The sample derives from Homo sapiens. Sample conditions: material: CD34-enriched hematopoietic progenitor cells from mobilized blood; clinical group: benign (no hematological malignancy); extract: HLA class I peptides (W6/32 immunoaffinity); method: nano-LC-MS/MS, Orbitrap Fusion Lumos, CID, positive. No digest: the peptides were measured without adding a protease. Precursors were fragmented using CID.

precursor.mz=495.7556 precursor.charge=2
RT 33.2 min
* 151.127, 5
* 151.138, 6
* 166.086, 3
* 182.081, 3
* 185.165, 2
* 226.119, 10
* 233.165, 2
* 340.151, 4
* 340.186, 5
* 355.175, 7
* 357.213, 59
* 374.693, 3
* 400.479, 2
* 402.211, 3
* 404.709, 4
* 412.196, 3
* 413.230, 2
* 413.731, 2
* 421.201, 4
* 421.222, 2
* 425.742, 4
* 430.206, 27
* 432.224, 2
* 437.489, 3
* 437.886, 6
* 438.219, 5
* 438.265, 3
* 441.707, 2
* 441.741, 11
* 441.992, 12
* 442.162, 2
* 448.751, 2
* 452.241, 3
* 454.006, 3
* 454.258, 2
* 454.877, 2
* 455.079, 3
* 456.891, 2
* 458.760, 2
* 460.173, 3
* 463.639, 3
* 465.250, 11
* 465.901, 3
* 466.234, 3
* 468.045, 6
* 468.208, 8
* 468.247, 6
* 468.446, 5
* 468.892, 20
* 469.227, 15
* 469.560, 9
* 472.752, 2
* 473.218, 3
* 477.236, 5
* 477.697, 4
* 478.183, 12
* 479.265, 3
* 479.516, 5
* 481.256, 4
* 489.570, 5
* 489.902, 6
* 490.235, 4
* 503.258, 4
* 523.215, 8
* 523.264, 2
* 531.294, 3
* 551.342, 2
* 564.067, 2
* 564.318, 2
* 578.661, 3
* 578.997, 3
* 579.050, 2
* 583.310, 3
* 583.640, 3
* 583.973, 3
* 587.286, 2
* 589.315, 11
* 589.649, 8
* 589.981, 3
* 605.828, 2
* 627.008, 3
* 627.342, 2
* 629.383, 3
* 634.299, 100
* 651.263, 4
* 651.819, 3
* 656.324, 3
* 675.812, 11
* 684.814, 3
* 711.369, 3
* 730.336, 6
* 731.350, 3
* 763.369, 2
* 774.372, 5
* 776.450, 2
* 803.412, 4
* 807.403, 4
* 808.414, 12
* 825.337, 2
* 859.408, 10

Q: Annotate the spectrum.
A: 357.21 = y3 +PQL, 763.37 = y7, 503.26 = b5, 634.30 = b6 +M, 731.35 = b7 +P, 859.41 = b8 +Q, 430.21 = b8 2+, 340.19 = y3-NH3, 421.20 = b8-H2O 2+, 432.22 = int RSTS

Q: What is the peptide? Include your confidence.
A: ARSTSMPQL
Confidence in the match: high, 95%

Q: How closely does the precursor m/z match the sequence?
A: Calculated m/z: 495.7555; error: +0.2 ppm.

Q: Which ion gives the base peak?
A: m/z 634.299 corresponds to b6, i.e. the first 6 residues (ARSTSM), charge 1+.